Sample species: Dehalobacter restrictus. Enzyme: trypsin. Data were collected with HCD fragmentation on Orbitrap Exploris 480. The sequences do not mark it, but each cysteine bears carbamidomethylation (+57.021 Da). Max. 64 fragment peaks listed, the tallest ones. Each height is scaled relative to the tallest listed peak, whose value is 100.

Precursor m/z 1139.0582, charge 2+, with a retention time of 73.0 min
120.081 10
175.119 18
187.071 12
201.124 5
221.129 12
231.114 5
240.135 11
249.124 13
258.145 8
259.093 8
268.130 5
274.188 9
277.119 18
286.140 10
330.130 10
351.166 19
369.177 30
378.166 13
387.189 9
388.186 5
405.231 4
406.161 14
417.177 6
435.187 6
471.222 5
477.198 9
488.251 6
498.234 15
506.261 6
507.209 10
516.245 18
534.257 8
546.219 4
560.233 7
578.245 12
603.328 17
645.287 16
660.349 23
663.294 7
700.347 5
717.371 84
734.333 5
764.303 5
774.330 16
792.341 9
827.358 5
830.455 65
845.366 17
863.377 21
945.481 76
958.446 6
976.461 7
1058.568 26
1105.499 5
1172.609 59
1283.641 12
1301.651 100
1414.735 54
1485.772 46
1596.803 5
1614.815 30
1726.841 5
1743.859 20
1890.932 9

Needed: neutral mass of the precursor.
It comes to 2276.102 Da, via (m/z − 1.00728) × 2.

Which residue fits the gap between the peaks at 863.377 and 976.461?
They sit 113.084 apart, and that matches leucine or isoleucine (L/I) (residue mass 113.084).

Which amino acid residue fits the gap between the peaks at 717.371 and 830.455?
Between the peaks lies a gap of 113.084, matching leucine or isoleucine (L/I), for which the residue mass is 113.084.

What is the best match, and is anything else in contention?
EGVTFEEAIENIDIGGPTMVR
Posterior probability: 99%
Could also be: none close

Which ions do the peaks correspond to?
120.081 [F immonium], 175.119 [y1], 187.071 [b2], 201.124 [int. VT], 221.129 [int. TF-CO], 231.114 [int. TF-H2O], 249.124 [int. TF], 258.145 [a3], 259.093 [int. EE], 268.130 [b3-H2O], 274.188 [y2], 277.119 [int. FE], 286.140 [b3], 330.130 [int. EEA], 369.177 [b4-H2O], 378.166 [int. TFE], 387.189 [b4], 405.231 [y3], 406.161 [int. FEE], 477.198 [int. FEEA], 506.261 [a5], 507.209 [int. TFEE], 516.245 [b5-H2O], 534.257 [b5], 603.328 [y5], 645.287 [b6-H2O], 660.349 [y6], 663.294 [b6], 700.347 [y7-NH3], 717.371 [y7], 774.330 [b7-H2O], 792.341 [b7], 830.455 [y8], 845.366 [b8-H2O], 863.377 [b8], 945.481 [y9], 958.446 [b9-H2O], 976.461 [b9], 1058.568 [y10], 1105.499 [b10], 1172.609 [y11], 1283.641 [y12-H2O], 1301.651 [y12], 1414.735 [y13], 1485.772 [y14], 1596.803 [y15-H2O], 1614.815 [y15], 1726.841 [y16-NH3], 1743.859 [y16], 1890.932 [y17]

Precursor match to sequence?
We calculate m/z 1139.0570, so the error is +1.0 ppm.

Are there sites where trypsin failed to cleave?
There are none.

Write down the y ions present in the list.
y1, y2, y3, y5, y6, y7, y8, y9, y10, y11, y12, y13, y14, y15, y16 and y17.

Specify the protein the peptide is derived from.
Bifunctional purine biosynthesis protein PurH (purH, A0A857DFQ9), residues 112 to 132.